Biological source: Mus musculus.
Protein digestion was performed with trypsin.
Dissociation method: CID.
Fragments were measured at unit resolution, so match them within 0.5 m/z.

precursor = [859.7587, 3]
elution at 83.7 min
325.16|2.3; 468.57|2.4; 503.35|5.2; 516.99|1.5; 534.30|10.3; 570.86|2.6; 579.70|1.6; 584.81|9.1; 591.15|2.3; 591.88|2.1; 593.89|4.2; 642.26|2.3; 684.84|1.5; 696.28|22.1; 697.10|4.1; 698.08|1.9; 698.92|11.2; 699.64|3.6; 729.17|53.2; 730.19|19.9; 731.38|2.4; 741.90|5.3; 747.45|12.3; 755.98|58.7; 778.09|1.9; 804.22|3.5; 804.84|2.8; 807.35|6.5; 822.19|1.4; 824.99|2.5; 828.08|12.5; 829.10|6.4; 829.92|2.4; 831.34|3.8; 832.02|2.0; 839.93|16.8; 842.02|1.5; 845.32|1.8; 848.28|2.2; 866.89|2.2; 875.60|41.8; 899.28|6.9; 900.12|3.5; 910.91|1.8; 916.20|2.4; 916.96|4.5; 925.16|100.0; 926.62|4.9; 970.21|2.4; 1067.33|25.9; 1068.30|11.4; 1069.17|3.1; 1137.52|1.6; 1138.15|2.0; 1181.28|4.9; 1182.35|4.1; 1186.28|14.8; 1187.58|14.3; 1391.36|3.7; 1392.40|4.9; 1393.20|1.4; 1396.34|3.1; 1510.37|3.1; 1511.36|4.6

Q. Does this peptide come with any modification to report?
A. Yes, list a TMT 6/10/11-plex tag on the N-terminus.

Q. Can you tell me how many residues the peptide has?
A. The peptide is 20 residues long.

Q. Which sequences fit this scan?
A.
#1 [TMT6plex]-HNYYESYPLNPAAVPDNVER	99%

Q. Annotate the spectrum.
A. 729.17 (y6+), 828.08 (y7+), 899.28 (y8+), 970.21 (y9+), 1067.33 (y10+), 534.30 (y10++), 1181.28 (y11+), 591.15 (y11++), 1391.36 (y13+), 696.28 (y13++), 807.35 (b4+), 468.57 (b5++), 1186.28 (b7+), 642.26 (b8++), 1396.34 (b9+), 698.92 (b9++), 1510.37 (b10+), 755.98 (b10++), 804.22 (b11++), 839.93 (b12++), 875.60 (b13++), 925.16 (b14++), 584.81 (b7-H2O++), 730.19 (y6+ isotope), 829.10 (y7+ isotope), 900.12 (y8+ isotope), 1068.30 (y10+ isotope), 1182.35 (y11+ isotope)

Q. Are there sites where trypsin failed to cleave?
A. No.